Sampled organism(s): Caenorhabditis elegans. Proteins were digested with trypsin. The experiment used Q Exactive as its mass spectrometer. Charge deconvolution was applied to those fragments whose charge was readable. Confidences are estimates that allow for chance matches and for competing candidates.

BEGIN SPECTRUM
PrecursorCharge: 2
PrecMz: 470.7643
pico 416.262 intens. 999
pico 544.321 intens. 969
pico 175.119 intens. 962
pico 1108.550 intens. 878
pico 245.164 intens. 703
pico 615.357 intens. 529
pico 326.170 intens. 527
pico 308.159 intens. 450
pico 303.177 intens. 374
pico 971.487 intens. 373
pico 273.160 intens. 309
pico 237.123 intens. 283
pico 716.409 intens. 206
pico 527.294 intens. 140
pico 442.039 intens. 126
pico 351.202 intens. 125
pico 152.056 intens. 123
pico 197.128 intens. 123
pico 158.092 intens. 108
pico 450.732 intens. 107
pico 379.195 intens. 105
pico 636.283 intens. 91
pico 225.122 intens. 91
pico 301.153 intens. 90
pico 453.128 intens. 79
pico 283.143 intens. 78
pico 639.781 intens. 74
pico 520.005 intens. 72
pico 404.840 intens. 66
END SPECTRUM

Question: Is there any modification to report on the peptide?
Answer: Yes, the following: cyclisation to pyroglutamate on the N-terminus.

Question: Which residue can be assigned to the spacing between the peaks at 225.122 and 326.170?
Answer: Observed difference: 101.048. Matching residue: threonine (T). Residue mass: 101.048.

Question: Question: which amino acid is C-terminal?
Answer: Arginine, symbol R.

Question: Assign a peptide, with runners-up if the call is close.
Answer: (-17.03)-QLTAQLQR - 0.99

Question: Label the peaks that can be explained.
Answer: 175.119 is y1 +R, 303.177 is y2 +Q, 416.262 is y3 +L, 544.321 is y4 +Q, 615.357 is y5 +A, 716.409 is y6 +T, 225.122 is b2 +(-17.03)-QL, 326.170 is b3 +T, 158.092 is y1-NH3, 527.294 is y4-NH3, 308.159 is b3-H2O, 379.195 is b4-H2O, 197.128 is a2, 301.153 is TAQ internal

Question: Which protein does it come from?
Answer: RNA helicase (ddx-46, Q965K2), residues 954 to 961.

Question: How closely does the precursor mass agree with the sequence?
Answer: Error +0.3 ppm vs. calculated m/z 470.7642.

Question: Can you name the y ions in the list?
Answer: y1, y2, y3, y4, y5 and y6.

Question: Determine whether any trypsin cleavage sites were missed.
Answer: The peptide contains none.